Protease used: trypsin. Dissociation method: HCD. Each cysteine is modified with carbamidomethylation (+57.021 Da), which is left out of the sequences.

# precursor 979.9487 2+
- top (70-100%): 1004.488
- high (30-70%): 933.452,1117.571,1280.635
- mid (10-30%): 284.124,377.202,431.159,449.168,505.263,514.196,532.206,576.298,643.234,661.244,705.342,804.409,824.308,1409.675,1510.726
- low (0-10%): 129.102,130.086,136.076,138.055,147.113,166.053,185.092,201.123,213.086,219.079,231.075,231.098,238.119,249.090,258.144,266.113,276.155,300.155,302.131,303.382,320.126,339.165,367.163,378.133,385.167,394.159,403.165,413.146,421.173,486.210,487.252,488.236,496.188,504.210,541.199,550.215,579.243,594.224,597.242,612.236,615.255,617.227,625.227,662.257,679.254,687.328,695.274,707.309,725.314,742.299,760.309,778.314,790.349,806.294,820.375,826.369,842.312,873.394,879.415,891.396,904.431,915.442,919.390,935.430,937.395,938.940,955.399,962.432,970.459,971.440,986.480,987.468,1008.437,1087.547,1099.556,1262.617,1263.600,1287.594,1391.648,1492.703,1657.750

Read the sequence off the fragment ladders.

The precursor ion at m/z 979.9487 carries charge 2+, so its neutral mass is 1957.883 Da.

y series read C-terminus first; origin at water plus a proton (19.018):
y1 147.113: +128.095 = K
y2 276.155: +129.042 = E
y3 377.202: +101.047 = T
y4 505.263: +128.061 = Q
y5 576.298: +71.035 = A
y6 705.342: +129.044 = E
y7 804.409: +99.067 = V
y8 933.452: +129.043 = E
y9 1004.488: +71.036 = A
y10 1117.571: +113.083 = L/I
y11 1280.635: +163.064 = Y
y12 1409.675: +129.040 = E
y13 1510.726: +101.051 = T
y14 1657.750: +147.024 = M(+15.99)
Going from the last y ion to the whole peptide (MH+): 301.14 = an open gap

b ions read from the N-terminal end; the starting point is a proton (1.007):
b2 231.098: +230.091 = a mass that would fit E + T, or M + V
b3 302.131: +71.033 = A
b4 449.168: +147.037 = M(+15.99)
b5 550.215: +101.047 = T
b6 679.254: +129.039 = E
b7 842.312: +163.058 = Y
b8 955.399: +113.087 = L/I

What the steps support is [230.091]AM(ox)TEYLAEVEAQTEK; they leave the rest open. L = Leu or Ile.

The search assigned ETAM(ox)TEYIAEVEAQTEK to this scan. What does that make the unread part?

230.091 = ET (calculated 230.090)
Calculated mass 1957.883 Da; observed 1957.883 Da.

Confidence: 0.99
Ion assignments: {"y9": 1004.49, "y11": 1280.64, "y10": 1117.57, "y8": 933.45, "y6": 705.34, "y13": 1510.73, "y5": 576.30, "y7": 804.41, "b4-H2O": 431.16, "y12": 1409.68, "b6-H2O": 661.24, "b5-H2O": 532.21, "b7-H2O": 824.31, "y3": 377.20, "y4": 505.26, "b4": 449.17, "b3-H2O": 284.12, "b8-H2O": 937.40, "int M(ox)T": 249.09, "b3": 302.13, "int AM(ox)": 219.08, "y1": 147.11, "b2-H2O": 213.09, "b6": 679.25, "b7": 842.31, "int TAM(ox)": 320.13, "y9-H2O": 986.48, "int M(ox)TE": 378.13, "int TEY": 394.16, "y1-H2O": 129.10, "b5": 550.22, "immonium Y": 136.08, "y6-H2O": 687.33, "int M(ox)TEY": 541.20, "b9-H2O": 1008.44, "y13-H2O": 1492.70, "y2": 276.16, "b8": 955.40, "b2": 231.10, "y2-H2O": 258.14, "y4-NH3": 488.24, "y14": 1657.75, "y11-H2O": 1262.62, "y4-H2O": 487.25, "precursor-NH3^2": 971.44, "y10-H2O": 1099.56, "y1-NH3": 130.09, "y9-NH3": 987.47, "y11-NH3": 1263.60, "a4": 421.17, "y14-H2O^2": 820.38, "int AEV": 300.16}